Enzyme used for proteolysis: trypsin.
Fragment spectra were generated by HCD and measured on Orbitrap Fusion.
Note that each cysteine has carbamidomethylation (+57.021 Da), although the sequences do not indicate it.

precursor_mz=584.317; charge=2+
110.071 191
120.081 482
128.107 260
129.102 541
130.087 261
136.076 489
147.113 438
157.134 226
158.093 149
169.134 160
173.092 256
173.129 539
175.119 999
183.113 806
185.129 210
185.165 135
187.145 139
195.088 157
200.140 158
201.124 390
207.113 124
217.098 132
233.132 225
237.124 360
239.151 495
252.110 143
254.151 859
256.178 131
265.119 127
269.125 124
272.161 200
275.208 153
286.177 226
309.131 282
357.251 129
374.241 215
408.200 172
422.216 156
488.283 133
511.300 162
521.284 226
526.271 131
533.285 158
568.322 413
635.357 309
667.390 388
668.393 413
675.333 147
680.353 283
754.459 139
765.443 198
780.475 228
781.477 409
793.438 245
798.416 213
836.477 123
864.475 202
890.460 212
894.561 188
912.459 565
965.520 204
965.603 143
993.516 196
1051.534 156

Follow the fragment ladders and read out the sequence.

The 2+ precursor at m/z 584.317 corresponds to a neutral mass of 1166.619 Da.

From a start of water plus a proton (19.018), the y ions read from the C-terminal end:
y1 175.119: +156.101 = R
y 488.283: +313.164 = an unresolved gap
y 635.357: +147.074 = F
y 798.416: +163.059 = Y
y 912.459: +114.043 = N
Step from the last y ion to MH+: 255.17 = a gap that fits R + V (order open)

b series, read from the N-terminus, starting from a proton (1.007):
b2 256.178: +255.171 = a gap that fits R + V (order open)
b4 533.285: +277.107 = a gap that fits N + Y (order open)
b5 680.353: +147.068 = F
b6 793.438: +113.085 = L/I
b7 864.475: +71.037 = A
b8 993.516: +129.041 = E
MH+ less water exceeds the last b ion by 156.10, corresponding to R

Result: <255.171>NYFLAER, incomplete where a mass is shown. Leu and Ile weigh the same, so both are written L.

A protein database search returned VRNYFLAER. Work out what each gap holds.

Gap 255.171 -> VR (255.170)
Whole peptide: calculated 1166.620 Da, measured 1166.619.

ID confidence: almost certain
Marked peaks: 175.119: y1+ | 488.283: y4+ | 635.357: y5+ | 798.416: y6+ | 912.459: y7+ | 256.178: b2+ | 533.285: b4+ | 680.353: b5+ | 793.438: b6+ | 864.475: b7+ | 993.516: b8+ | 158.093: y1-NH3+ | 1051.534: y8-NH3+ | 526.271: y8-NH3++ | 239.151: b2-NH3+ | 765.443: a6+ | 836.477: a7+ | 965.520: a8+ | 120.081: F immonium | 136.076: Y immonium
Probable second peptide in the scan: VTALLVGHNIK, charge 2, m/z 582.86; its peaks: 147.113: y1+ | 201.124: b2+ | 272.161: b3+ | 374.241: y3+ | 511.300: y4+ | 568.322: y5+ | 667.390: y6+ | 780.475: y7+